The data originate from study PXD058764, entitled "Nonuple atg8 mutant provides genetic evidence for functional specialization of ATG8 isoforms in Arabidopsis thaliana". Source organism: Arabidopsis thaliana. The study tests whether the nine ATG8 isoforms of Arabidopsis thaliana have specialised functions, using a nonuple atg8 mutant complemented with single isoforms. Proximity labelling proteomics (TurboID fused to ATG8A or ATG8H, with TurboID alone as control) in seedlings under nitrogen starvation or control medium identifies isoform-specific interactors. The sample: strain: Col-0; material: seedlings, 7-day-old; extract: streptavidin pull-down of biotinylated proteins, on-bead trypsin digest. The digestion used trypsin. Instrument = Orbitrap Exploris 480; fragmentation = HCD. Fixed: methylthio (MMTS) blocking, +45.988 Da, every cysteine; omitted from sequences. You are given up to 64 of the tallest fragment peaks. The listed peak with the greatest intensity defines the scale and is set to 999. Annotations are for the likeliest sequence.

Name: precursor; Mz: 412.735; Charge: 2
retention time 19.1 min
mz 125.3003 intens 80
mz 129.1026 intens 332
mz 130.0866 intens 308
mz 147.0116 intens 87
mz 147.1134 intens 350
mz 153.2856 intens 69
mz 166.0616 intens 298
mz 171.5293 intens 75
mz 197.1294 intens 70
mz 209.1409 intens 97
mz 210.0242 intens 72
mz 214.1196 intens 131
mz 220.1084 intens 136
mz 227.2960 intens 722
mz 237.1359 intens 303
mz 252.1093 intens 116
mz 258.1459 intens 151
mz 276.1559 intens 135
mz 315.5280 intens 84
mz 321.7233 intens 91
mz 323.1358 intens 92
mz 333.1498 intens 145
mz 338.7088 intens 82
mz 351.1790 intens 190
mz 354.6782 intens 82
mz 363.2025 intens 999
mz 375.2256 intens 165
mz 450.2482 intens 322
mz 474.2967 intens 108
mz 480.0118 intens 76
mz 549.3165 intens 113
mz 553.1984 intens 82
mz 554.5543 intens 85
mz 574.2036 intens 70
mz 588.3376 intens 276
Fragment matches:
ion	m/z
y(1)	147.1134
y(2)	276.1559
y(3)	375.2256
y(4)	474.2967
y(5)	588.3376
y(6)++	363.2025
b(2)	237.1359
b(3)	351.1790
b(4)	450.2482
b(5)	549.3165
y(1)-H2O	129.1026
y(1)-NH3	130.0866
y(2)-H2O	258.1459
a(2)	209.1409
internal NV	214.1196
internal HN	252.1093
Proposed sequence: VHNVVEK (99%)
Modified residues: none
Calculated monoisotopic mass: 823.4552 Da
Backbone bonds with an ion: 6 of 6
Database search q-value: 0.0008
Measured neutral mass: 823.455 Da
Order not fixed by the main ion series: none